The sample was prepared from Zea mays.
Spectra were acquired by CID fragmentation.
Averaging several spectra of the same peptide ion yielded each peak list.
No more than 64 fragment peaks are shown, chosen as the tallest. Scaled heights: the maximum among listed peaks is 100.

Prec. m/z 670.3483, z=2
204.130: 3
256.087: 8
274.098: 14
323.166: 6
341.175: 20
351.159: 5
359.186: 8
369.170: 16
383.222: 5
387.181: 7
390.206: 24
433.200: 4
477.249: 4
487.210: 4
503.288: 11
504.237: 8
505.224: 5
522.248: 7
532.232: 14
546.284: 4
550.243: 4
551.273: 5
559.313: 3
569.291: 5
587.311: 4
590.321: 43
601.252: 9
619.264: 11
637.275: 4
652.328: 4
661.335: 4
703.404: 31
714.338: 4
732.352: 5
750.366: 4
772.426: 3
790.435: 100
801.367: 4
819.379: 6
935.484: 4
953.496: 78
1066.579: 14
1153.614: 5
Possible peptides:
* EGSLYSISLWGK [0.99]
Chemical formula: C62H94N14O19
Bond coverage: 9 of 11
Protein's organism: Zea mays
Fragment annotation:
204.13	y2
256.09	b3-H2O
274.10	b3
359.19	a4
369.17	b4-H2O
387.18	b4
390.21	y3
477.25	y8++
503.29	y4
522.25	a5
532.23	b5-H2O
550.24	b5
590.32	y5
619.26	b6-H2O
637.28	b6
661.34	prec-H2O++
703.40	y6
732.35	b7-H2O
750.37	b7
772.43	y7-H2O
790.44	y7
819.38	b8-H2O
935.48	y8-H2O
953.50	y8
1066.58	y9
1153.61	y10